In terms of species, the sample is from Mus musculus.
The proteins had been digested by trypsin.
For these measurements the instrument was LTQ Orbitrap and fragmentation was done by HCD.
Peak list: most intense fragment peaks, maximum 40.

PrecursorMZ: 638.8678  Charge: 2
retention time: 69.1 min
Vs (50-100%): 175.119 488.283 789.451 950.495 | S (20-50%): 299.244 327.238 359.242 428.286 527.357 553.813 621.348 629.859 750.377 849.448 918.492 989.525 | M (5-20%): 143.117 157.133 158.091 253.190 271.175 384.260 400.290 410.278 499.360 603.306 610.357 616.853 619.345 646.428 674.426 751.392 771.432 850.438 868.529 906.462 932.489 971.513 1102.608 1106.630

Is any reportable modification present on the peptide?
Yes, it has dimethylation on K3.

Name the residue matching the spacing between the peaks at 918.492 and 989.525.
Here the gap is 71.033, a match for alanine (A) with its residue mass of 71.037.

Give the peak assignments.
175.119 -> y1 +R | 359.242 -> y3 +AI | 488.283 -> y4 +E | 603.306 -> y5 +D | 750.377 -> y6 +F | 849.448 -> y7 +V | 950.495 -> y8 +T | 1106.630 -> y9 +K[Dimethyl] | 553.813 -> y9²⁺ | 610.357 -> y10²⁺ +L | 327.238 -> b3 +GLK[Dimethyl] | 428.286 -> b4 +T | 527.357 -> b5 +V | 674.426 -> b6 +F | 789.451 -> b7 +D | 918.492 -> b8 +E | 989.525 -> b9 +A | 1102.608 -> b10 +I | 158.091 -> y1-NH3 | 271.175 -> y2-NH3 | 932.489 -> y8-H2O | 410.278 -> b4-H2O | 971.513 -> b9-H2O | 143.117 -> a2 | 299.244 -> a3 | 400.290 -> a4 | 499.360 -> a5 | 646.428 -> a6 | 629.859 -> prec-H2O²⁺

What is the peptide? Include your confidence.
GLK[Dimethyl]TVFDEAIR, good

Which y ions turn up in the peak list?
y1, y3, y4, y5, y6, y7, y8, y9 and y10.

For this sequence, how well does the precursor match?
Theoretical m/z 638.8666; mass error +1.8 ppm.